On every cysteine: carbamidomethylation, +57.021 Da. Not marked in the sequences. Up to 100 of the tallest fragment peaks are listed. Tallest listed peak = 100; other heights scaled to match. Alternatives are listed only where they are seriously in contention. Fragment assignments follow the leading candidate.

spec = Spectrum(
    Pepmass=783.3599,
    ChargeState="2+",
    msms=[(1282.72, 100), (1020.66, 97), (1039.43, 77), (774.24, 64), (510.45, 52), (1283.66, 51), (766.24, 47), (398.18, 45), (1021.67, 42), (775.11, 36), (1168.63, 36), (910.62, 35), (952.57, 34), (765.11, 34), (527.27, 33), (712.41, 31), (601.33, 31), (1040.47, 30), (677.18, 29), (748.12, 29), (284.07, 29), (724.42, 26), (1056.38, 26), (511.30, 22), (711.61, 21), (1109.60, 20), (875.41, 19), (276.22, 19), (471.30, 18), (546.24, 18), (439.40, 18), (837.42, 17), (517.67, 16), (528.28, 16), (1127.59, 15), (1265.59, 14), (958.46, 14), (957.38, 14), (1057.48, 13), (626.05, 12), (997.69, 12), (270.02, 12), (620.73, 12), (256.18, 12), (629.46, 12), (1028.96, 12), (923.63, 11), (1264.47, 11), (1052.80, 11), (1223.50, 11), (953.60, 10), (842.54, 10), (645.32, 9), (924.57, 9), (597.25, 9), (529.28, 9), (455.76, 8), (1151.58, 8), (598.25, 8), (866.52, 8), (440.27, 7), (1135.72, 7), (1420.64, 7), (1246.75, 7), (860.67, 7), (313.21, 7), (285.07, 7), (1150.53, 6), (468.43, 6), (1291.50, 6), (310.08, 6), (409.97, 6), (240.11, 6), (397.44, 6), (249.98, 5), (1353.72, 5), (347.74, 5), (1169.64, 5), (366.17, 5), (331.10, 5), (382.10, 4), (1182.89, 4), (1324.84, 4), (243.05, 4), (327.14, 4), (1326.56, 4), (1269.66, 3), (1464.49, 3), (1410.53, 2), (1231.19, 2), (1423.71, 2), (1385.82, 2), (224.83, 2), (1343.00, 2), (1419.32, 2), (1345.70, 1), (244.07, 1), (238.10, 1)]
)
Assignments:
256.18 → a2
276.22 → y2
284.07 → b2
398.18 → b3
439.40 → y3
510.45 → y4
511.30 → y4 iso1
527.27 → b4
528.28 → b4 iso1
597.25 → b5-NH3
724.42 → y6
774.24 → prec-H2O++
837.42 → y7
842.54 → b7
952.57 → y8
953.60 → y8 iso1
957.38 → b8
1039.43 → y9
1040.47 → y9 iso1
1056.38 → b9
1057.48 → b9 iso1
1109.60 → b10-H2O
1127.59 → b10
1150.53 → y10-H2O
1151.58 → y10-NH3
1168.63 → y10
1169.64 → y10 iso1
1265.59 → y11-NH3
1282.72 → y11
1283.66 → y11 iso1
Peptide call: [Delta:H(2)C(2)]-AWNESDLDVAYEK
How sure: 80%
Other possibilities: none found

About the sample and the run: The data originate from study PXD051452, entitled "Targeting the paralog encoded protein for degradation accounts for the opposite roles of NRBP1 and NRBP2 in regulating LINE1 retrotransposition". organism=Homo sapiens. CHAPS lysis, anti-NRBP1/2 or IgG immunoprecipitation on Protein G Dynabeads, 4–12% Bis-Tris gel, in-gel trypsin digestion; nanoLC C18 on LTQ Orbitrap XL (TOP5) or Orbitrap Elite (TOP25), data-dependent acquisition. Conditions of this sample: strain: MCF-7; material: cells; extract: immunoprecipitate, in-gel trypsin digest. Proteolysis: trypsin. MS2 resolution: low (0.5 m/z tolerance).